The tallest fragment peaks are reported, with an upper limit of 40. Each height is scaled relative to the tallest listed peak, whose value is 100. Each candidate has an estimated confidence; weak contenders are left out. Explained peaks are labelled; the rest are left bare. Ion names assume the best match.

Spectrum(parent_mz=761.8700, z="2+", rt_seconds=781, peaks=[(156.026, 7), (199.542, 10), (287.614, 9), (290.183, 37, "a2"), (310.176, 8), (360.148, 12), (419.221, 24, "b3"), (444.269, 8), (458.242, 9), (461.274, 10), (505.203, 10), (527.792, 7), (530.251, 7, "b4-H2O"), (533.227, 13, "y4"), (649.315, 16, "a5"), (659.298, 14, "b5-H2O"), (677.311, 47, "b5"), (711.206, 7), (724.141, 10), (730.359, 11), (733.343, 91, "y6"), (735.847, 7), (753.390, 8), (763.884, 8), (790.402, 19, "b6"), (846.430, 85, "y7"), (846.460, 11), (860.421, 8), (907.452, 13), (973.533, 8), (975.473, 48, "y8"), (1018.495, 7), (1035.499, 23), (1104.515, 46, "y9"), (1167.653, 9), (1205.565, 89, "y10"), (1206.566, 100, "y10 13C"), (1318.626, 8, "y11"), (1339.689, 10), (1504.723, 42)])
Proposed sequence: [Carbamidomethyl]-FLTEELSLDQDR
Confidence: 0.85
Chemical formula: C65H103N17O25 | Intensity explained: 70% | Bonds covered: 7 of 11 | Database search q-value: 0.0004 | Neutral mass: 1521.725 Da | Stretches of unproven order: S7-L8, D9-R12

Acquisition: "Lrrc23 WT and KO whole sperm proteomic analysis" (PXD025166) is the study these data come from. The biological source of the sample is Mus musculus. Recorded for this sample: material: sperm; genotype: wild type; extract: urea lysate, trypsin digest. The sample was digested using trypsin. The instrument used was timsTOF Pro.